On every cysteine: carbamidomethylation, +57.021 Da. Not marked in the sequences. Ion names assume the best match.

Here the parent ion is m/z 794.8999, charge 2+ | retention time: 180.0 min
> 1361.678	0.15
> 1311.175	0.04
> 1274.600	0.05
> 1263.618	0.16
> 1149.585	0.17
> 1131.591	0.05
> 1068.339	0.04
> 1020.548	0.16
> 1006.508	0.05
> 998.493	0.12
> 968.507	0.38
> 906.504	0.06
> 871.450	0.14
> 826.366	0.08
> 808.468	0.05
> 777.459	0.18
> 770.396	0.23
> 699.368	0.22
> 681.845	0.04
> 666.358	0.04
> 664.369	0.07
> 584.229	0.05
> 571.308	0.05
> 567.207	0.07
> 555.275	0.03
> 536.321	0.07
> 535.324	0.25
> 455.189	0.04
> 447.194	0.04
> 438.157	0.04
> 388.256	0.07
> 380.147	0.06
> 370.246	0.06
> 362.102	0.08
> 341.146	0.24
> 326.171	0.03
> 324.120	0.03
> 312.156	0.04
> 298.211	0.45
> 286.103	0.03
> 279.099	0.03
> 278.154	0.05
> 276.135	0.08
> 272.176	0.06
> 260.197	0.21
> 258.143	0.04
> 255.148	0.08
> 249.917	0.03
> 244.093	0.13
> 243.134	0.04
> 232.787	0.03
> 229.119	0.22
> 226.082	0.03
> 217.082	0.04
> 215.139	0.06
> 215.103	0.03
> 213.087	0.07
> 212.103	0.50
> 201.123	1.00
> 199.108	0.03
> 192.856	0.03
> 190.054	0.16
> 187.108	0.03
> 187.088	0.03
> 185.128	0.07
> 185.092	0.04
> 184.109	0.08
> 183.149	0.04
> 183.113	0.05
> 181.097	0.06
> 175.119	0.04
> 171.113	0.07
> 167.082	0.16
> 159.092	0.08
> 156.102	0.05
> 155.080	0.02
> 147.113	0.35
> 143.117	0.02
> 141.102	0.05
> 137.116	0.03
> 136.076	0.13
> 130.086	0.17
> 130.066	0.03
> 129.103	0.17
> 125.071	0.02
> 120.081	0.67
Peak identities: 147.113 (y1 +K), 260.197 (y2 +I), 388.256 (y3 +Q), 535.324 (y4 +F), 664.369 (y5 +Q[+0.9840]), 777.459 (y6 +L), 906.504 (y7 +E), 1020.548 (y8 +N), 1149.585 (y9 +E), 1263.618 (y10 +N), 229.119 (b2 +DI), 326.171 (b3 +P), 129.103 (y1-H2O), 130.086 (y1-NH3), 370.246 (y3-H2O), 201.123 (a2), 341.146 (internal PNE), 455.189 (internal PNEN), 584.229 (internal PNENE), 120.081 (Imm-F)
Likeliest peptide: DIPNENELQ[+0.9840]FQIK, near certain, 99%
Mods: deamidation on Q9
Molecular formula: C70H109N17O25
Theoretical neutral mass: 1587.7781 Da
Explained intensity: 45%
Protein: AP-2 complex subunit beta (AP2B1, P63010)
Protein positions: 843-855
Taxon: Homo sapiens
Precursor neutral mass: 1587.785 Da

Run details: Material from Homo sapiens was analysed. Conditions of this sample: method: SILAC spike-in standard, Q Exactive LC-MS/MS. Protease for the digest: trypsin. Fragmented by HCD.